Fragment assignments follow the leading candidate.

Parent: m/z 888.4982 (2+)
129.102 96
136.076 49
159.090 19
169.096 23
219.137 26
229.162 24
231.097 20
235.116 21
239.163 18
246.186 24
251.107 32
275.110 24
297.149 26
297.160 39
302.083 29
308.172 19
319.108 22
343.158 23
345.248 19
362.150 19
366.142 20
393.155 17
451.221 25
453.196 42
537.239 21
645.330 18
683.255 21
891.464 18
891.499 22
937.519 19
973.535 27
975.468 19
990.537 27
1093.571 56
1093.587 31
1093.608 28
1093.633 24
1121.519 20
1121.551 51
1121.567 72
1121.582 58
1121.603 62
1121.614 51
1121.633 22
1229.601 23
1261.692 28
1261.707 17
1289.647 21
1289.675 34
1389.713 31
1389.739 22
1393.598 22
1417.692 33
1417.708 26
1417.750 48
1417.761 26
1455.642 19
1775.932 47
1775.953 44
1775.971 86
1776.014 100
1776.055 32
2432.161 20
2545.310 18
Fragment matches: 246.186 -> y2 +KV, 891.464 -> b8, 990.537 -> b9 +V, 1121.582 -> b10 +M, 1289.675 -> b12 +PA, 645.330 -> b12^2+, 1417.708 -> b13 +Q, 1093.587 -> a10, 1389.739 -> a13
Suggested sequence: [Gln->pyro-Glu]-QLLDNPARVMPAQLKV
Confidence in the match: strong
Elemental formula: C79H134N22O22S | Calculated mass: 1774.9764 Da | Precursor error: +3.1 ppm | Bond coverage: 6 of 15 | Protein match: 26S proteasome non-ATPase regulatory subunit 1 (PSMD1, Q99460) | Position in protein: 876-891 | Species: Homo sapiens | Precursor neutral mass: 1774.982 Da | Stretches of unproven order: Q1-R8, P11-A12, K15-V16

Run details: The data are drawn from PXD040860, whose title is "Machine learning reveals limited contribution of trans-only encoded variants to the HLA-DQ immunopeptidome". Sample source (organism): Homo sapiens. The sample: run type: fraction series; strain: IHW09090; material: HLA-homozygous B lymphoblastoid cells; medium: RPMI with 15% fetal bovine serum and sodium pyruvate; extract: HLA-DQ-bound peptides (SPVL3 antibody affinity eluate); fraction: RP-HPLC fraction 24. No protease digestion was performed before the peptides were measured. Acquisition instrument: TripleTOF 5600.